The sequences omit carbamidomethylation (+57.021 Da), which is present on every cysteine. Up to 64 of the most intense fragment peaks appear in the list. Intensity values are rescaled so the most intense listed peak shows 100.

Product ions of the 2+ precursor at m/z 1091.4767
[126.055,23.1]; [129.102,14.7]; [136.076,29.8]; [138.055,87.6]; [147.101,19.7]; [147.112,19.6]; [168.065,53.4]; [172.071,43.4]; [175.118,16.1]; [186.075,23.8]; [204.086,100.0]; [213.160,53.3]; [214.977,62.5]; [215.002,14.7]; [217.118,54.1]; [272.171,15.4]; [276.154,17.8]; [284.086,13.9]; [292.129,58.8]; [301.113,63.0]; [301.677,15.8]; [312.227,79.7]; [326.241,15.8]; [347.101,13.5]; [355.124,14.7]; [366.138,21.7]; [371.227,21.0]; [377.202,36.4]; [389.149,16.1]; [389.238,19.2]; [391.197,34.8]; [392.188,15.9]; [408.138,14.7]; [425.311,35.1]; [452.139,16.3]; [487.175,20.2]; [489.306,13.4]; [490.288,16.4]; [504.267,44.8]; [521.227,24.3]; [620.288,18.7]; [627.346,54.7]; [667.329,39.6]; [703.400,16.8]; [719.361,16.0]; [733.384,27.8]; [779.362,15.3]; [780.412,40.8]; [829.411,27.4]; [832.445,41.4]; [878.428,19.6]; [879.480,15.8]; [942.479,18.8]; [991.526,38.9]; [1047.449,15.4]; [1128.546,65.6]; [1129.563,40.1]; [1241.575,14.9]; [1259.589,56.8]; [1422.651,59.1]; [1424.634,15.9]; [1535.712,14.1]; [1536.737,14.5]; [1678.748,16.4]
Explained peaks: 147.112 -> y1 +K, 276.154 -> y2 +E, 377.202 -> y3 +T, 490.288 -> y4 +L, 627.346 -> y5 +H, 829.411 -> y7 +SD, 942.479 -> y8 +I, 1128.546 -> y10 +GE, 1259.589 -> y11 +M, 1422.651 -> y12 +Y, 172.071 -> b2 +NG, 301.113 -> b3 +E, 487.175 -> b5 +AD, 129.102 -> y1-H2O, 1241.575 -> y11-H2O, 1678.748 -> y14-NH3, 284.086 -> b3-NH3, 355.124 -> b4-NH3, 347.101 -> internal ADC, 389.149 -> internal DCL, 136.076 -> Y immonium
Proposed sequence: NGEADCLYMGEISDHLTEK
Reliability: 0.99
PTMs: only the fixed ones | Chemical formula: C90H140N24O35S2 | Theoretical neutral mass: 2180.9354 Da | Mass error: +1.6 ppm | Intensity explained: 32% | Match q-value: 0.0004 | Observed mass: 2180.939 Da

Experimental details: The proteins were cleaved with trypsin. Instrument: Q Exactive HF (fragmentation by HCD).